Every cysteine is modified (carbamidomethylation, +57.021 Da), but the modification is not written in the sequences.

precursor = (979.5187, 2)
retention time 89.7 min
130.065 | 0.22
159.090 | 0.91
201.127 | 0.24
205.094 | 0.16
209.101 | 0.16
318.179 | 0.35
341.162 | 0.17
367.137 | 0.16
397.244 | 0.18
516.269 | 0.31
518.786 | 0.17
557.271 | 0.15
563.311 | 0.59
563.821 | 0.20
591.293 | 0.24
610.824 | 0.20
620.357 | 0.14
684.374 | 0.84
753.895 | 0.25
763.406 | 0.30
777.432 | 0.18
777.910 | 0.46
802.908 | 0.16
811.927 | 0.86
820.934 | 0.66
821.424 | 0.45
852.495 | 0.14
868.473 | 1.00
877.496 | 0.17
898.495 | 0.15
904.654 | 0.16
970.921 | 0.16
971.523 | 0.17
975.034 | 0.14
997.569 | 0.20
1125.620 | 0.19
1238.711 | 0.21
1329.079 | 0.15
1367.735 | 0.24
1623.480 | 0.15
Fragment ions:
* 205.094 = y1 +W
* 318.179 = y2 +L
* 591.293 = y4 +WS
* 209.101 = b2 +AH
* 516.269 = b5 +AVH
* 898.495 = b9
* 997.569 = b10 +V
* 1125.620 = b11 +Q
* 563.311 = b11^2
* 1238.711 = b12 +L
* 1367.735 = b13 +E
* 684.374 = b13^2
* 820.934 = b15^2 +WS
* 811.927 = b15-H2O^2
* 868.473 = b16-H2O^2
* 557.271 = internal-QLEW
* 159.090 = Imm-W
Plausible peptides:
1. AHAVHPITAVQLEWSLW (prob. 0.99)
Elemental formula: C93H136N24O23
Theoretical neutral mass: 1957.0210 Da
Precursor mass error: +0.9 ppm
Share of listed intensity explained: 60%
Cleavages seen: 9 of 16
Neutral mass: 1957.023 Da
Cleavage: one end was not made by the enzyme

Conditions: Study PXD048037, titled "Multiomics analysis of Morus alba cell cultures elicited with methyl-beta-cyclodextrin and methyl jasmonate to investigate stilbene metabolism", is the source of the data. Biological source: Morus alba. Conditions of this sample: material: suspension culture cells; extract: total protein, phenol extraction, tryptic digest; time: 72 h. The protein sample was treated with trypsin for digestion. Mass spectrometer: 6550 iFunnel Q-TOF LC/MS. Fragmentation method: CID.